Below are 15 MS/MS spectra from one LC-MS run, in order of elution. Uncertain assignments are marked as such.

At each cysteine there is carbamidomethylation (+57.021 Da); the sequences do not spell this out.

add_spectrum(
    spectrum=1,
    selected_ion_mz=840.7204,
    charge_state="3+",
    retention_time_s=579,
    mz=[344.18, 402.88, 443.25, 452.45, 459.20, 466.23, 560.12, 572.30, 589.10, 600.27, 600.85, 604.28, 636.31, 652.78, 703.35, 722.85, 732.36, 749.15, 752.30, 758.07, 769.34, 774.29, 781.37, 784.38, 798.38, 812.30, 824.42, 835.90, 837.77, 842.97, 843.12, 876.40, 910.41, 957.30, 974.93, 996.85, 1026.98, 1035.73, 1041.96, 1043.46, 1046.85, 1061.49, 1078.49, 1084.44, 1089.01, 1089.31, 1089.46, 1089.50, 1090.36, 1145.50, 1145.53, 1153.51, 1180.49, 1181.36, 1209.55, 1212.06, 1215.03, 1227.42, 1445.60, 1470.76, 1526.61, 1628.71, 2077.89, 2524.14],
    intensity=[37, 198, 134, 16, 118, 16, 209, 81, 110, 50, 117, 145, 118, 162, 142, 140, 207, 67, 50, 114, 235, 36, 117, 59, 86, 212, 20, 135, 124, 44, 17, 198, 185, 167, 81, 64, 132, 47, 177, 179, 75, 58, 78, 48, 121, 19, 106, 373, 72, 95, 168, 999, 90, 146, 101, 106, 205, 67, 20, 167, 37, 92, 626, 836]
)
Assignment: TIEVEEEEEPKEGEEKTEEEK (90%)
Modifications: none; Order not fixed by the main ion series: T1-I2, E9-K11, G13-E14, E15-K21
Identified fragments: 344.18 b3, 443.25 b4, 572.30 b5, 604.28 y10++, 769.34 y19+++, 781.37 y13++, 910.41 y15++, 974.93 y16++, 1078.49 y9, 1153.51 y19++, 1628.71 b14, 2077.89 y17

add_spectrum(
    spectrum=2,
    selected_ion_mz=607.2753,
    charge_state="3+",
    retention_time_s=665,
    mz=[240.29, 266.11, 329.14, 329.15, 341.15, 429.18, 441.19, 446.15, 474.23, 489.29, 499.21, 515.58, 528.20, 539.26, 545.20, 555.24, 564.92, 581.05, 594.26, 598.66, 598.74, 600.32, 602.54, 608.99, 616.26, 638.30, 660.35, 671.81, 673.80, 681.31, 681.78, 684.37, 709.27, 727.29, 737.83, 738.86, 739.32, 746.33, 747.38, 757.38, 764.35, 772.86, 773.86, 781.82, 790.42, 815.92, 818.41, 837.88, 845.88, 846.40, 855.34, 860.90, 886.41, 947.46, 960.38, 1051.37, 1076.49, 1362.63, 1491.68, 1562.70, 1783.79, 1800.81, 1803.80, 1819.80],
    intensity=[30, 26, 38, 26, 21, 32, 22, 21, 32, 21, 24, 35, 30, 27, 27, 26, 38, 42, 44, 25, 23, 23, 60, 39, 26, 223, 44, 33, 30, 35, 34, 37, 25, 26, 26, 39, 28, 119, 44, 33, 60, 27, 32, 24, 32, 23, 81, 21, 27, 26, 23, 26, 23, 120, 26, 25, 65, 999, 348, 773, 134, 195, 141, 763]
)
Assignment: EQAESAQEEAEEWKR (99%)
Modifications: none; Order not fixed by the main ion series: W13-R15
Identified fragments: 329.14 b3, 474.23 y7++, 489.29 y3, 528.20 b5-NH3, 594.26 y9-NH3++, 600.32 y4-H2O, 616.26 b6, 638.30 y10++, 727.29 b7-NH3, 737.83 y12-NH3++, 746.33 y12++, 747.38 y5, 772.86 y13-H2O++, 818.41 y6, 845.88 y14++, 855.34 b8-H2O, 947.46 y7, 1076.49 y8, 1362.63 y11, 1491.68 y12, 1562.70 y13, 1819.80 precursor

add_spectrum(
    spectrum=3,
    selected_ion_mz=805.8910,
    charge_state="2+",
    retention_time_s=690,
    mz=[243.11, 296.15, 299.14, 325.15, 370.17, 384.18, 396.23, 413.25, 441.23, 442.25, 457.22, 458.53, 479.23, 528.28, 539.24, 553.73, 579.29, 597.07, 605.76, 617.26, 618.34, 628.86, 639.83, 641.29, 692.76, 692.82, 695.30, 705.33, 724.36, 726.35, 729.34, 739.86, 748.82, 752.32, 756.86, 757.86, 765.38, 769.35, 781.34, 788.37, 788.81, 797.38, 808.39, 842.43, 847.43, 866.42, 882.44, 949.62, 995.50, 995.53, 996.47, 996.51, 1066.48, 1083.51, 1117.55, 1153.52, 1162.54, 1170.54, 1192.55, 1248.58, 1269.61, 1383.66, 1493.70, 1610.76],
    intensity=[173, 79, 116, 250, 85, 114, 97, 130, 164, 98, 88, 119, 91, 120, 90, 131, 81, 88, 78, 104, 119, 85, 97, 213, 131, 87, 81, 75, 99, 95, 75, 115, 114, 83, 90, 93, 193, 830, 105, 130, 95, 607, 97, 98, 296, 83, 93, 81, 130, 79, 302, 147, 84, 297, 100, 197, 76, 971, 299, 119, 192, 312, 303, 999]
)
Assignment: VQNVSSNIQYDSTR (99%)
Modifications: none; Protein match: Protein Ycf2 (ycf2-A, Q3C1N4); Order not fixed by the main ion series: V1-Q2, Y10-D11, S12-R14
Identified fragments: 243.11 internal QN, 325.15 b3-NH3, 528.28 b5, 641.29 y5, 729.34 b7, 752.32 y6-NH3, 769.35 y6, 797.38 precursor-NH3++, 842.43 b8, 882.44 y7, 996.47 y8, 1066.48 y9-NH3, 1083.51 y9, 1153.52 y10-NH3, 1170.54 y10, 1248.58 b11, 1269.61 y11, 1383.66 y12, 1493.70 y13-H2O

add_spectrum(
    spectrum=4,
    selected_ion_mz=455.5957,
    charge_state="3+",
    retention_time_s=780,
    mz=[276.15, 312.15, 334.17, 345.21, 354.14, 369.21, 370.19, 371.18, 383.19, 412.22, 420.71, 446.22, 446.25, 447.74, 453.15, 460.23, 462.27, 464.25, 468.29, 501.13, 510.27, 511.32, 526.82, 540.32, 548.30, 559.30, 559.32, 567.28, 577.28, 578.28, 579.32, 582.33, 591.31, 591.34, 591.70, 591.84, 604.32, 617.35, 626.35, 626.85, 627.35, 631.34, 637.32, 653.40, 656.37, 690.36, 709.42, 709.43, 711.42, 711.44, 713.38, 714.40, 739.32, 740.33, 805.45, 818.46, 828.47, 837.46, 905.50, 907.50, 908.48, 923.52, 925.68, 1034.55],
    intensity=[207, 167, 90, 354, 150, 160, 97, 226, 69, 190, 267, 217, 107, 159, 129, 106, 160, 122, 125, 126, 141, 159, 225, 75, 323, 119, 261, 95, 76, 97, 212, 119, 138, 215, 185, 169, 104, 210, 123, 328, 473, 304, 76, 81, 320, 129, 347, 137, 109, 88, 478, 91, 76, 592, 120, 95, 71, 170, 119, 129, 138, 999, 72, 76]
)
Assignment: LAEKPIGPVDPTK (99%)
Modifications: none; Order not fixed by the main ion series: A2-K4, P5-I6, P11-K13
Identified fragments: 345.21 y3, 460.23 y4, 462.27 y9++, 559.32 y5, 582.33 y11-NH3++, 617.35 y12-H2O++, 626.35 y12++, 656.37 y6, 709.42 b7, 713.38 y7, 905.50 y9-H2O, 923.52 y9

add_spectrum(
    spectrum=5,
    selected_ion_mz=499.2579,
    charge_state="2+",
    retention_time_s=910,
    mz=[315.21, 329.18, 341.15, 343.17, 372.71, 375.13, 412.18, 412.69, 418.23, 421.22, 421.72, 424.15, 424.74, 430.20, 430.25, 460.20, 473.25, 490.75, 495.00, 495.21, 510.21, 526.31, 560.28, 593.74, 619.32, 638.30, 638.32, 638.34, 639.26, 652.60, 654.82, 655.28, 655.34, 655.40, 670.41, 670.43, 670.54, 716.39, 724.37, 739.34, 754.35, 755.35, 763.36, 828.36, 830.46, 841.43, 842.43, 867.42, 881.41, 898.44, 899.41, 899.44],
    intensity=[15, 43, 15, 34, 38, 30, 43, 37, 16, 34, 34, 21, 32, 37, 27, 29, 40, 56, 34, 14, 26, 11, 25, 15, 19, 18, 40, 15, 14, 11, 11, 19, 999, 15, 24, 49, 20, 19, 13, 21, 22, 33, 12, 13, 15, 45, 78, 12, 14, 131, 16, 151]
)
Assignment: VGWPENAPK (99%)
Modifications: none; Order not fixed by the main ion series: P4-N6, P8-K9
Identified fragments: 315.21 y3, 341.15 internal PEN, 343.17 b3, 412.69 y7-NH3++, 421.22 y7++, 421.72 y7++ iso1, 490.75 precursor-NH3++, 638.32 y6-NH3, 655.34 y6, 754.35 b7, 841.43 y7, 881.41 y8-NH3, 898.44 y8, 899.44 y8 iso1

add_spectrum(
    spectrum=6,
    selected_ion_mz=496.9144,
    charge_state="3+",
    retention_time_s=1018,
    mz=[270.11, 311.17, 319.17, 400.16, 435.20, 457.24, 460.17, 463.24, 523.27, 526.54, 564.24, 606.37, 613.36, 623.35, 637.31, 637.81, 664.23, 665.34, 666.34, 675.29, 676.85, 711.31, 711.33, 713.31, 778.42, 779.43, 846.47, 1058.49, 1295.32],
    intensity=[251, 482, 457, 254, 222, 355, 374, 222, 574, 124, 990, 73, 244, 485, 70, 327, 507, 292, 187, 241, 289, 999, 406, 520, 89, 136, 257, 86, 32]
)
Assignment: HKQEAALFEEMR (90%)
Modifications: none; Order not fixed by the main ion series: H1-E4, E10-R12
Identified fragments: 435.20 y3, 463.24 b8++, 523.27 b4, 564.24 y4, 665.34 b6, 711.31 y5, 778.42 b7

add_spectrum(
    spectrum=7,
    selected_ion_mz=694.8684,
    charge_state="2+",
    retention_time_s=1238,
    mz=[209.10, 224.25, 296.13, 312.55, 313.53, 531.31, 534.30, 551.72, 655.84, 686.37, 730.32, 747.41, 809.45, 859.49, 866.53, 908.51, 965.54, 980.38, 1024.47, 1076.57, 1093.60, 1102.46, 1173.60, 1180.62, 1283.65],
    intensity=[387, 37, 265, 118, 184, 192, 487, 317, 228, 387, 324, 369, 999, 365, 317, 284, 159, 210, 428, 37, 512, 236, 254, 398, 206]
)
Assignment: AHSQGVTSIVFSR (65%) or AHSQGVTSLVFSR (25%)
Identified fragments, assuming the first: 209.10 b2, 296.13 b3, 809.45 y7, 908.51 y8, 965.54 y9, 1076.57 y10-NH3, 1093.60 y10, 1180.62 y11

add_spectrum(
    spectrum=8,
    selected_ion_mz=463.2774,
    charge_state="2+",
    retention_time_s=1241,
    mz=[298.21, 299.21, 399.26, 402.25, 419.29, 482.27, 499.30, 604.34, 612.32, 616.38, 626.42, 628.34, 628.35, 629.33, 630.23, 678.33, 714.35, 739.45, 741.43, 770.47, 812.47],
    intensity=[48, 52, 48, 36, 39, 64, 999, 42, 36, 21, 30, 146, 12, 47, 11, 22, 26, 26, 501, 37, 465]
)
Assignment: IALEPLNR (99%)
Modifications: none; Protein match: SNU114 homolog (LOC104242211, A0A1U7Y0V7); Order not fixed by the main ion series: L6-R8
Identified fragments: 298.21 b3, 402.25 y3, 482.27 y4-NH3, 499.30 y4, 628.34 y5, 741.43 y6, 812.47 y7

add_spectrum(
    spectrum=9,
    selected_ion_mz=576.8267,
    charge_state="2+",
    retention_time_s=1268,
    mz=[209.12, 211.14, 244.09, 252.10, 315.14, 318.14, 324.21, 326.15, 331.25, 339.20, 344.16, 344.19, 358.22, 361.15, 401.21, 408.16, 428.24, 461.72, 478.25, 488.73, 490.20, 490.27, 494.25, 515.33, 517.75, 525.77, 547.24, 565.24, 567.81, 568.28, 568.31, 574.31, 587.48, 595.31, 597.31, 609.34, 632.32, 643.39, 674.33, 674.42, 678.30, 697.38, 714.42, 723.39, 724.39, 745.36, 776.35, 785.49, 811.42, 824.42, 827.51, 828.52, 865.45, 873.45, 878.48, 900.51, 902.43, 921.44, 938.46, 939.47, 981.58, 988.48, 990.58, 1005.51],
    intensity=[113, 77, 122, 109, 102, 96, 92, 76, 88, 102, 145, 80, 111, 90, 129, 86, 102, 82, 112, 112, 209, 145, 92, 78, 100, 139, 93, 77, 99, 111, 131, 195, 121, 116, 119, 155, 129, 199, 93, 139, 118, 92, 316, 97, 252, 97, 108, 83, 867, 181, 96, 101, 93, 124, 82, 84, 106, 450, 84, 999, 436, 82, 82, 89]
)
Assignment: GNPGLAGAGAVLR (99%)
Modifications: none; Order not fixed by the main ion series: G1-N2, P3-G4, G7-A8, G9-V11, L12-R13
Identified fragments: 252.10 b3-NH3, 326.15 b4, 515.33 y5, 568.31 precursor-NH3++, 643.39 y7, 714.42 y8, 827.51 y9, 828.52 y9 iso1, 865.45 b11, 981.58 y11

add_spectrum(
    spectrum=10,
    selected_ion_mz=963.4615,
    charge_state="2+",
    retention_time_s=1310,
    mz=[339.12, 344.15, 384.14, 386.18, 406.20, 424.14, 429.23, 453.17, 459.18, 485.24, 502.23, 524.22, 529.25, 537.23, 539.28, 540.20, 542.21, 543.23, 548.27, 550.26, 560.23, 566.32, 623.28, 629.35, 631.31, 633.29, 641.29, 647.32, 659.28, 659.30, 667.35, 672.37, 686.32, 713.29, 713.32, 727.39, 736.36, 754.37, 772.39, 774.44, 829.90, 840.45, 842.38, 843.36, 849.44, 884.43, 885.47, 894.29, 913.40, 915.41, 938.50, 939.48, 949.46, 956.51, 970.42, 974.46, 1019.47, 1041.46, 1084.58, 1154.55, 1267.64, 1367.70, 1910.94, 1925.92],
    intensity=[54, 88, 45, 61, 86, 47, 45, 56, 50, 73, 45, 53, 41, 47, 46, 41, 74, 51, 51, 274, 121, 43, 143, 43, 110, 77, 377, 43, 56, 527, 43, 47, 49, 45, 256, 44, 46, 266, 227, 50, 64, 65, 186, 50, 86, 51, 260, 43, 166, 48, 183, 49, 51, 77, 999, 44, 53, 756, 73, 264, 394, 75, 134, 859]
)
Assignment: SAGQDTVILAGAEYGSGSSR (99%)
Modifications: none; Order not fixed by the main ion series: S1-A2, G3-Q4, G15-S16, G17-R20
Identified fragments: 344.15 b4, 406.20 y4, 429.23 internal DTVI, 459.18 b5, 542.21 b6-H2O, 550.26 y6, 560.23 b6, 631.31 a7, 641.29 b7-H2O, 659.30 b7, 713.32 y7, 754.37 b8-H2O, 772.39 b8, 842.38 y8, 884.43 y18++, 885.47 b9, 913.40 y9, 938.50 b10-H2O, 939.48 b10-NH3, 956.51 b10, 970.42 y10, 1041.46 y11, 1084.58 b12, 1154.55 y12, 1267.64 y13, 1925.92 precursor

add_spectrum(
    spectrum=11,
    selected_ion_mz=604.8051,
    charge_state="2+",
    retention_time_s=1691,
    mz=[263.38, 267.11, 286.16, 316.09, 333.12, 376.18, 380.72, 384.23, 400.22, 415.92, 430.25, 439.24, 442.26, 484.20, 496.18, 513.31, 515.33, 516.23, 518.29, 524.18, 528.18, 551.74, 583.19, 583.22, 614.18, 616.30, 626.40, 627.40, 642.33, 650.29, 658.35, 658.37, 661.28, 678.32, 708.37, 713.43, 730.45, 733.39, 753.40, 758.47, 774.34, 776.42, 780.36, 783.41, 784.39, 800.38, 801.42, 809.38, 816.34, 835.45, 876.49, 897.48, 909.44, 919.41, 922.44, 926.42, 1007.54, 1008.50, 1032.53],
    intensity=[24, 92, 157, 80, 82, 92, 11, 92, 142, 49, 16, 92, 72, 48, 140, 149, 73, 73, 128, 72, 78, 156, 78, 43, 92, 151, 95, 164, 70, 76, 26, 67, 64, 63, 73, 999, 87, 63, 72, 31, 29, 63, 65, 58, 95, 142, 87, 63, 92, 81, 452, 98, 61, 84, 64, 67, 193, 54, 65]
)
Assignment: SNMYSLLQPR (99%)
Modifications: none; Order not fixed by the main ion series: S1-N2, Q8-R10
Identified fragments: 333.12 b3, 442.26 internal SLLQ, 496.18 b4, 513.31 y4, 583.22 b5, 626.40 y5, 713.43 y6, 809.38 b7, 876.49 y7, 1007.54 y8

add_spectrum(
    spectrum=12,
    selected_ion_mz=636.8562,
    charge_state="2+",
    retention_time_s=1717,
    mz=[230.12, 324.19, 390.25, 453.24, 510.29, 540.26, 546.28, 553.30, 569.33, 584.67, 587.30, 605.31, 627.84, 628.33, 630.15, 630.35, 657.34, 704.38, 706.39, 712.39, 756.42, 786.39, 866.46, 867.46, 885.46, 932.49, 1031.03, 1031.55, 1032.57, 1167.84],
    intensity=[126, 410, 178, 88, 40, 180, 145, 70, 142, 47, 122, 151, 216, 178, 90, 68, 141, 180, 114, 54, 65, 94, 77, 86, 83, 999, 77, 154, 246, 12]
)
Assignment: QIVEVVTDLEK (90%)
Modifications: none; Order not fixed by the main ion series: Q1-I2, E4-V5, T7-K11
Identified fragments: 324.19 b3-NH3, 453.24 b4-NH3, 569.33 b5, 587.30 y5-H2O, 605.31 y5, 627.84 precursor-H2O++, 628.33 precursor-NH3++, 704.38 y6, 866.46 b8-H2O, 867.46 b8-NH3, 932.49 y8, 1031.55 y9

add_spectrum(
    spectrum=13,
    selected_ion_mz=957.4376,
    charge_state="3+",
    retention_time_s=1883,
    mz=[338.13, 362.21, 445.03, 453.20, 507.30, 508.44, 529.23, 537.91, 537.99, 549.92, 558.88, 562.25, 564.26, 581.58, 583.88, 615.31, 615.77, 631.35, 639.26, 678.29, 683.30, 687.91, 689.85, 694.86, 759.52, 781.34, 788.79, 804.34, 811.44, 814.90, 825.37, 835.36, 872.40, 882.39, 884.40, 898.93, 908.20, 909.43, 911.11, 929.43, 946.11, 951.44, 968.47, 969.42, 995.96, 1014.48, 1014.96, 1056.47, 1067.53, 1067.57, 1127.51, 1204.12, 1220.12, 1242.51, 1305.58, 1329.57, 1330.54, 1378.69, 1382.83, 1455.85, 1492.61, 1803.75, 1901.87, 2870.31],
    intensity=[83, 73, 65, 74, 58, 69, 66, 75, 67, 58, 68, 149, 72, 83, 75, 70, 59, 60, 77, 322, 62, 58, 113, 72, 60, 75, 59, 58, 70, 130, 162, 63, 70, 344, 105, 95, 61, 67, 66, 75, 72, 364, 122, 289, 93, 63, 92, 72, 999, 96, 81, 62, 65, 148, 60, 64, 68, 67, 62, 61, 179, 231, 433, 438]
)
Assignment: DLLSSDHTVVPVDYSDASSGFDNSTNK (99%)
Modifications: none; Order not fixed by the main ion series: D1-V9, P11-V12, D22-T25, N26-K27
Identified fragments: 453.20 internal DHTV, 562.25 internal PVDYS, 564.26 y11++, 678.29 y6, 689.85 b13++, 804.34 y15++, 814.90 b15++, 825.37 y7, 872.40 b16++, 882.39 y8, 898.93 b17-H2O++, 951.44 b18++, 968.47 b9, 969.42 y9, 1014.48 b20-H2O++, 1056.47 y10, 1067.53 b10, 1127.51 y11, 1242.51 y12, 1305.58 b25++, 1329.57 y13, 1378.69 b13, 1492.61 y14, 1803.75 y17, 1901.87 b18, 2870.31 precursor

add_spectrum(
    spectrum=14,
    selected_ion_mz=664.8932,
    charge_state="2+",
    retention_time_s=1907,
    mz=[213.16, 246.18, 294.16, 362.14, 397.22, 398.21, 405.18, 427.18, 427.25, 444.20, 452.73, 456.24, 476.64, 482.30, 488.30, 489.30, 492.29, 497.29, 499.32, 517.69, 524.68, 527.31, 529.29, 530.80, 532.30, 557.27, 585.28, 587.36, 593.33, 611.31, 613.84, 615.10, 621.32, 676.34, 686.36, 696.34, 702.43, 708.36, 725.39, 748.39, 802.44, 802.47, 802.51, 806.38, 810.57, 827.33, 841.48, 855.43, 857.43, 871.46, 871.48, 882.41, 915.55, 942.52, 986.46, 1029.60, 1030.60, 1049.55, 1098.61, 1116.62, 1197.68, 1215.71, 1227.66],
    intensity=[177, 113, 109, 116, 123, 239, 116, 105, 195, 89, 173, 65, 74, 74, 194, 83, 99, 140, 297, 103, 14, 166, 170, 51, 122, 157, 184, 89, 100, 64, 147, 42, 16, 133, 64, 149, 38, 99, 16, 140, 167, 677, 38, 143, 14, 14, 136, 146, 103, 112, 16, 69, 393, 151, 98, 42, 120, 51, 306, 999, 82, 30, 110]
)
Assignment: LVSNLTNVIEVK (99%)
Modifications: none; Order not fixed by the main ion series: T6-N7, I9-E10, V11-K12
Identified fragments: 213.16 b2, 246.18 y2, 488.30 y4, 499.32 a5, 527.31 b5, 587.36 y5, 725.39 b7-NH3, 802.47 y7, 841.48 b8, 915.55 y8, 1029.60 y9, 1098.61 y10-H2O, 1116.62 y10, 1197.68 y11-H2O, 1215.71 y11

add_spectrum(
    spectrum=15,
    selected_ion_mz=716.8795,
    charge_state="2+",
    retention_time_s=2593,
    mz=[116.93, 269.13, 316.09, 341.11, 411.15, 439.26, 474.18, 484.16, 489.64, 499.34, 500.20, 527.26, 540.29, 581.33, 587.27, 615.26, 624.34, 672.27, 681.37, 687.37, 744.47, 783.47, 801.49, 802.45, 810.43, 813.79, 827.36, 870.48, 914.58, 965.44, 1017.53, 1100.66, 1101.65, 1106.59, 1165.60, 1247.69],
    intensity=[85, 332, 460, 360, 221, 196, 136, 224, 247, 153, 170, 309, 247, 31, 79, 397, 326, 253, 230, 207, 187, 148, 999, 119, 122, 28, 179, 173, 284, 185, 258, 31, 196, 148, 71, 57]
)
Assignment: ANM[Oxidation]WLGTLLIER (99%)
Modifications: oxidation on M3; Order not fixed by the main ion series: T7-R12
Identified fragments: 269.13 b3-CH4SO, 316.09 b3-NH3, 615.26 b5-NH3, 624.34 y10++, 672.27 b6-NH3, 681.37 y11++, 744.47 y6, 783.47 y7-H2O, 801.49 y7, 914.58 y8, 1100.66 y9, 1247.69 y10

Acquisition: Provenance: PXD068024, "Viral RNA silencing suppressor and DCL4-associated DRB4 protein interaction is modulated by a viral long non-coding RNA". Sample species: Nicotiana benthamiana. Experimental condition: material: leaf; treatment: TurboID-EYFP-p14 (bait); extract: streptavidin enrichment of biotinylated proteins; dose: 200 µM biotin; time: 40 h post-infiltration plus 6 h biotin; method: timsTOF Pro 2, DDA. Proteins were subjected to digestion with trypsin.